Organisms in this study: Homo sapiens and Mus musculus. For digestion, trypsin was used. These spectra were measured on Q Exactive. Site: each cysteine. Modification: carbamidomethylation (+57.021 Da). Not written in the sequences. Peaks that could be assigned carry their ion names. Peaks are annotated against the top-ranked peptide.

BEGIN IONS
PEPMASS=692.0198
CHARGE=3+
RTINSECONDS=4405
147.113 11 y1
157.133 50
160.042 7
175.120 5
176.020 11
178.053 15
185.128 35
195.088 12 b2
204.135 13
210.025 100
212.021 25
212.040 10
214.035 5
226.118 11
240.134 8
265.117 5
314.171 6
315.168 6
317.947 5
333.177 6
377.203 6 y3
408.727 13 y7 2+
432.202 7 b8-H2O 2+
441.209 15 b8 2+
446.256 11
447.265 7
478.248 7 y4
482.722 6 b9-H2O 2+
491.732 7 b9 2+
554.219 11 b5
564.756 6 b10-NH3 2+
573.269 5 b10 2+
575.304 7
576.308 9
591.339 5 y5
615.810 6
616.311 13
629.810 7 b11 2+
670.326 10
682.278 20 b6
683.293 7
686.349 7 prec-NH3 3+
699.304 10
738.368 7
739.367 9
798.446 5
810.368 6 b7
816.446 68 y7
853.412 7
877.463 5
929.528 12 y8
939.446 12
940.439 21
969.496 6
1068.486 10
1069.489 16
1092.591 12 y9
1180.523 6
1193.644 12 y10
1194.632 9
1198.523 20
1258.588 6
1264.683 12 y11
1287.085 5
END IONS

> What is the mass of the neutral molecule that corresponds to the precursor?
Subtract 1.00728 from the m/z and multiply the result by 3: 2073.038 Da.

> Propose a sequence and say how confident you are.
HGTEEQKATYLPQLTTEK [0.99]
Likely interfering peptide: ALEESNYELEGK, 2+, precursor 691.33. Ions: b2 185.128, y2 204.135, b3 314.171, y3 333.177, y5 575.304, y6 738.368, y8 939.446, y9 1068.486